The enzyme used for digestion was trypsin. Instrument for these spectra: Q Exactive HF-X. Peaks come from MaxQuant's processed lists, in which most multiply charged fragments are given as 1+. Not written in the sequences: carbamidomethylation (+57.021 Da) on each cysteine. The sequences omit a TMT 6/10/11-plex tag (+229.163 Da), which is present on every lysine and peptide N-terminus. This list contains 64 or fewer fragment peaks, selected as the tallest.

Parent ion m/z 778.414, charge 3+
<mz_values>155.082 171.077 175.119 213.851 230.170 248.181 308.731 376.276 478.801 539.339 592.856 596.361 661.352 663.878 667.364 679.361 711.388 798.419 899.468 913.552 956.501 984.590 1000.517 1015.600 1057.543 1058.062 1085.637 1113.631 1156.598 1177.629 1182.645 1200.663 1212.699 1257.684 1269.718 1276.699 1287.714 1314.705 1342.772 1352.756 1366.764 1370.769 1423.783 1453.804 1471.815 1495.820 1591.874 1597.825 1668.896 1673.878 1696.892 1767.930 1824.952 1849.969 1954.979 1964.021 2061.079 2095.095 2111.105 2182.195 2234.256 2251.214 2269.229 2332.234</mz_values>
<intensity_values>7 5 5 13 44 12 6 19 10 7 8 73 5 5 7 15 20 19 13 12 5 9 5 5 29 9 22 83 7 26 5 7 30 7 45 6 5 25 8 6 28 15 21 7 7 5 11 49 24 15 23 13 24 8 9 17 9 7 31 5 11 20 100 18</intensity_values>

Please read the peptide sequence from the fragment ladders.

Precursor at m/z 778.414 and 3+, hence neutral mass 2332.220 Da.

y series (read from the C-terminus; start 19.018, water plus a proton):
y1 376.276: +357.258 = K(+229.16)
y2 539.339: +163.063 = Y
y3 596.361: +57.022 = G
y4 711.388: +115.027 = a gap consistent with D
y5 798.419: +87.031 = S
y6 899.468: +101.049 = T
y7 1000.517: +101.049 = T
y8 1057.543: +57.026 = G
y9 1156.598: +99.055 = V
The gap from the last y ion to the whole peptide (MH+) is 1176.63, which corresponds to a gap of unknown composition

Reading the b ions from the N-terminus, with a proton (1.007) as the start:
b? 1177.629: +1176.622 = a gap of unknown composition
b? 1276.699: +99.070 = V

Partial sequence: [1176.622 Da]VGTTS[115.027 Da]GYK.

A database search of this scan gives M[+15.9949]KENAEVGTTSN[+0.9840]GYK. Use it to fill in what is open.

1176.622: [+229.1629]-M[+15.9949]K[+229.1629]ENAE, 1176.621 by calculation
115.027: N[+0.9840], 115.027 by calculation
Total: 2332.219 Da calculated, 2332.220 Da from the precursor.

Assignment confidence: near certain
Ion assignments:
cleaved tag	230.170
y1	376.276
y2	539.339
y3	596.361
b8++	667.364
y4	711.388
y5	798.419
y6	899.468
b4-CH4SO	913.552
b5-CH4SO	984.590
y7	1000.517
y8	1057.543
b6-CH4SO	1113.631
y9	1156.598
b6	1177.629
b7-CH4SO	1212.699
b8-CH4SO	1269.718
b7	1276.699
b9-CH4SO	1370.769
b10-CH4SO	1471.815
b12-CH4SO	1673.878